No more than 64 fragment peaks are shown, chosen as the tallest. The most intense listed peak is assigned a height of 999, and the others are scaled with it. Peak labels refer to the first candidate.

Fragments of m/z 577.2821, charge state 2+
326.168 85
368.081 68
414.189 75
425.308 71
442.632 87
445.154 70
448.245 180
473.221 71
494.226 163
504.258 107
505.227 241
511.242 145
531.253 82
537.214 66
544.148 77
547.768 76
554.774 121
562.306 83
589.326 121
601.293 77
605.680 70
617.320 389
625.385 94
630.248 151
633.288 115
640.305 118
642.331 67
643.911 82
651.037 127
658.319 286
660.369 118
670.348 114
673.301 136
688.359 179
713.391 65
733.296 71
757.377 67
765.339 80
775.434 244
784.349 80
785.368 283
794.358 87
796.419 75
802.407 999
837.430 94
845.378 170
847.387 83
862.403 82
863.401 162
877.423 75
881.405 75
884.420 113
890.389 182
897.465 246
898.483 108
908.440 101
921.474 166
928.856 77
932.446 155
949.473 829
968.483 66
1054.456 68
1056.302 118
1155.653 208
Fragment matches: 765.339 y6 | 862.403 y7 | 617.320 b5 | 688.359 b6 | 802.407 b7 | 949.473 b8 | 633.288 y5-NH3 | 845.378 y7-NH3 | 670.348 b6-H2O | 785.368 b7-NH3 | 932.446 b8-NH3 | 589.326 a5 | 660.369 a6 | 921.474 a8 | 326.168 internal-PDL | 414.189 internal-DLAN | 511.242 internal-PDLAN | 658.319 internal-PDLANF
Leading candidate: KYPDLANFW
Confidence in the match: confident
Modifications: none; Theoretical neutral mass: 1152.5604 Da; Precursor mass error: -9.3 ppm; Explained intensity: 47%; Cleavages seen: 6 of 8; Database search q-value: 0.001; Residues the ladder does not order: K1-Y2, D4-L5

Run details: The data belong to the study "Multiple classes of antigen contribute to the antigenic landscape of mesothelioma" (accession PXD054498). This one is from Homo sapiens. Sample details: material: pleural effusion cells; clinical group: epithelioid malignant pleural mesothelioma; extract: HLA class I peptides (W6/32 immunoprecipitation). Peptides analyzed as is, no protease digest. Instrument = Bruker Daltonics timsTOF series.